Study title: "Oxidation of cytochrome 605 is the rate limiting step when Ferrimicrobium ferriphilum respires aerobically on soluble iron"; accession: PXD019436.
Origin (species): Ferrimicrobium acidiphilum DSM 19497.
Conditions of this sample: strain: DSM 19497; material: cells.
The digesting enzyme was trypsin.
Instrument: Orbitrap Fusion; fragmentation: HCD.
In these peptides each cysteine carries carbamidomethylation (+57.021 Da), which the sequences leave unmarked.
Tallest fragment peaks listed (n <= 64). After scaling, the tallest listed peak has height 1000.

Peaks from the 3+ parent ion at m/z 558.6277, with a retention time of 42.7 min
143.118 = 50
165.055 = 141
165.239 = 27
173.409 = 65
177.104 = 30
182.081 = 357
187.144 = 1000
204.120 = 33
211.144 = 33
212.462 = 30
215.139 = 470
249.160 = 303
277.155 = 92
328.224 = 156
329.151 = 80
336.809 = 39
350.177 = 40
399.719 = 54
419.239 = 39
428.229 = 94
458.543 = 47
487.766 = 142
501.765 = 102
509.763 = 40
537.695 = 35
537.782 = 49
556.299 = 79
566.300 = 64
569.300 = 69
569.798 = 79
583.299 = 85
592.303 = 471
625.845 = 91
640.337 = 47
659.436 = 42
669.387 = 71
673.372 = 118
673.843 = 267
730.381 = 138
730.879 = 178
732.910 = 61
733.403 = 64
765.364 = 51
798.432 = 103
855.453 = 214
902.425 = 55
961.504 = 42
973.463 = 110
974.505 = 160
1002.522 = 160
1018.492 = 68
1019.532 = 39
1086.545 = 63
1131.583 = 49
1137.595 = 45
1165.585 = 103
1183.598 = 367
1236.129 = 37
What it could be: {"TLIYPIAHHLEGFY": "99%"}
Molecular formula: C82H116N18O20
Share of listed intensity explained: 64%
Bond coverage: 9 of 13
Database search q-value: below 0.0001
From protein: Small ribosomal subunit protein bS6 (rpsF, A0A0D8FV68)
Residues: 57-70
Cleavage: one end was not made by the enzyme
Stretches of unproven order: T1-L2, H9-G12
Peak annotations: 182.08 y1, 329.15 y2, 765.36 y6, 902.43 y7, 973.46 y8, 1086.55 y9, 1183.60 y10, 592.30 y10(2+), 673.84 y11(2+), 730.38 y12(2+), 215.14 b2, 328.22 b3, 673.37 b12(2+), 1165.59 y10-H2O, 583.30 y10-H2O(2+), 187.14 a2, 211.14 int. PI, 249.16 int. IY-CO, 277.16 int. IY, 669.39 int. PIAHHL, 730.88 y12(2+) isotope